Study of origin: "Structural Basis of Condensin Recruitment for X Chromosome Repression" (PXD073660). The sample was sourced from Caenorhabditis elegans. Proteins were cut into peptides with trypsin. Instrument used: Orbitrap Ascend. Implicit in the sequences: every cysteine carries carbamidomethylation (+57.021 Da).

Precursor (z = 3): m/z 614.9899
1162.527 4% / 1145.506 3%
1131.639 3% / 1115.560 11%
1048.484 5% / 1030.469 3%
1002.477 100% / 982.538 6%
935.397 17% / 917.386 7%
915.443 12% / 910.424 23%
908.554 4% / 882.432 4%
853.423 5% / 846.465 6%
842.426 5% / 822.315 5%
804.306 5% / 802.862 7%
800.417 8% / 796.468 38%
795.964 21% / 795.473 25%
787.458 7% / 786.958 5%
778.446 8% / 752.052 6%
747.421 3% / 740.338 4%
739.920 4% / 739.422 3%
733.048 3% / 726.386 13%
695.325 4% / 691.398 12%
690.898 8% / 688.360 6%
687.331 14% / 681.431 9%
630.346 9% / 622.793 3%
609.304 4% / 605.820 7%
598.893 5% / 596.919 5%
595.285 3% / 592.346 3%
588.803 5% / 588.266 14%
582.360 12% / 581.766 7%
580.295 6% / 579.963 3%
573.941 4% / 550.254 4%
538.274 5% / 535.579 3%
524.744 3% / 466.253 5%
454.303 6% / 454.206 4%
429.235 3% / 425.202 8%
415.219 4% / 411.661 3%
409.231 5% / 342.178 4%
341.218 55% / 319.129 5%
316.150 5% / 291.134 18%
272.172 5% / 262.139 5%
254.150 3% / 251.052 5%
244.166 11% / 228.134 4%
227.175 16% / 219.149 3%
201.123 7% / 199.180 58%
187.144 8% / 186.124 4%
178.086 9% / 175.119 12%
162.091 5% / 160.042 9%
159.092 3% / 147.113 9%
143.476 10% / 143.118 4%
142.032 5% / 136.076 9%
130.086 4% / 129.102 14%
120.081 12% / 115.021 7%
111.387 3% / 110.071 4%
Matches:
1. (+42.01)-YDEKEDLLNVQIPPK (prob. 0.65)
Observed mass: 1841.948 Da
Fragment ions: 341.218 is y3; 795.473 is y7; 935.397 is b7; 129.102 is y1-H2O; 582.360 is y5; 244.166 is y2; 681.431 is y6; 147.113 is y1; 178.086 is a1; 136.076 is imm Y; 778.446 is y7-NH3; 917.386 is b7-H2O; 581.766 is b9++; 454.303 is y4; 804.306 is b6-H2O; 822.315 is b6; 1048.484 is b8; 695.325 is b11++; 1162.527 is b9; 908.554 is y8; 342.178 is int NVQ; 130.086 is y1-NH3; 1145.506 is b9-NH3; 524.744 is b8++; 1030.469 is b8-H2O; 411.661 is b6++; 622.793 is b10-NH3++